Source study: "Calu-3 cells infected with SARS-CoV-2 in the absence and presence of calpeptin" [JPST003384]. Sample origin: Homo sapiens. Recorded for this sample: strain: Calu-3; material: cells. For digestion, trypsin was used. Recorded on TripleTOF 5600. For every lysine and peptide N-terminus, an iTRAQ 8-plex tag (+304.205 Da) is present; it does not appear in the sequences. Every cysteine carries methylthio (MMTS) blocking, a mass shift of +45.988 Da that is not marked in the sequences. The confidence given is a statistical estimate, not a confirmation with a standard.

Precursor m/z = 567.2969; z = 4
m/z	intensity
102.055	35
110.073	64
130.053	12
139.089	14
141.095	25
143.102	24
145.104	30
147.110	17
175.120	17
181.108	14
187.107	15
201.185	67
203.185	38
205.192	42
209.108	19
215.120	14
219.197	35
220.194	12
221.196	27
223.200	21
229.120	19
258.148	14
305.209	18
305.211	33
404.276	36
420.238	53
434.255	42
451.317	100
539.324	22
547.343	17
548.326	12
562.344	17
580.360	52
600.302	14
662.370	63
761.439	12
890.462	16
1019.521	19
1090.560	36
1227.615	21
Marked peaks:
m/z 451.317: y1+ +K
m/z 580.360: y2+ +E
m/z 434.255: b1+ +E
m/z 547.343: b2+ +L
m/z 662.370: b3+ +D
m/z 761.439: b4+ +V
m/z 1019.521: b6+ +EE
m/z 1090.560: b7+ +A
m/z 1227.615: b8+ +H
m/z 562.344: y2-H2O+
m/z 102.055: immonium E
m/z 110.073: immonium H
m/z 305.211: tag ion
Peptide: ELDVEEAHAASTEEK (almost certain, 99%)
Mods: only the fixed ones; Molecular formula: C82[13C]14H156N24[15N]2O36; Monoisotopic mass: 2265.1586 Da; Intensity explained: 44%; Species: Homo sapiens